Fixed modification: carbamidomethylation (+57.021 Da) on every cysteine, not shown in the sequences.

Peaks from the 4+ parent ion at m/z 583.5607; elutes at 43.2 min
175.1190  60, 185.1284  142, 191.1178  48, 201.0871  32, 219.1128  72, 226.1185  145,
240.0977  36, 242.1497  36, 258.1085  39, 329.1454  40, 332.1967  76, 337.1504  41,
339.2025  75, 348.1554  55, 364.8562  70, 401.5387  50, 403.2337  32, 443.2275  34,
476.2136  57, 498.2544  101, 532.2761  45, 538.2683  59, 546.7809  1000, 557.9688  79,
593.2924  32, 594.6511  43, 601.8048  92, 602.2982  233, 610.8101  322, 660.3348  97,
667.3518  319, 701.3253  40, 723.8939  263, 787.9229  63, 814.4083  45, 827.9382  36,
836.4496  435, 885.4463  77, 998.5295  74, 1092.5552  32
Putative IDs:
1. ALFAEQPQLIQPGGNAYTSR(+14.02)R | moderate, 75%
2. none of these | very weak, 25%
Measured neutral mass: 2330.214 Da
Ions assigned: 546.7809 (y10²⁺), 836.4496 (y15²⁺), 610.8101 (y11²⁺), 667.3518 (y12²⁺), 723.8939 (y13²⁺), 602.2982 (y11-NH3²⁺), 226.1185 (internal QP), 185.1284 (b2), 498.2544 (y9²⁺), 660.3348 (b6), 601.8048 (y11-H2O²⁺), 557.9688 (y15³⁺), 885.4463 (b8), 332.1967 (b3), 339.2025 (internal PQL), 998.5295 (b9), 219.1128 (internal FA), 364.8562 (y10³⁺), 787.9229 (y14²⁺), 175.1190 (y1), 538.2683 (y10-NH3²⁺), 476.2136 (internal FAEQ), 348.1554 (internal FAE), 191.1178 (internal FA-CO), 532.2761 (b5), 329.1454 (internal AEQ), 258.1085 (internal EQ), 827.9382 (y15-NH3²⁺), 240.0977 (internal EQ-H2O), 242.1497 (internal QL), 1092.5552 (y10), 201.0871 (internal AE), 403.2337 (b4)

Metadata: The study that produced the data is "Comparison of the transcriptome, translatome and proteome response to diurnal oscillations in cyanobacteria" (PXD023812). The sample material stems from Synechocystis sp. PCC 6803 substr. GT-I. Bead-beating lysis in 8 M urea/TEAB, DTT/CAA reduction-alkylation, Lys-C then trypsin digestion, C18 Sep-Pak cleanup; nanoLC on 50 cm C18 column, 90 min gradient, Q Exactive HF data-dependent Top 8 acquisition. Sample details: strain: PCC 6803 substrain GT-I; material: cells; medium: BG-11; setting: turbidostat photobioreactor, artificial day-night light regime, 7% CO2. The protease here was trypsin. How were the spectra acquired? On Q Exactive HF, using HCD.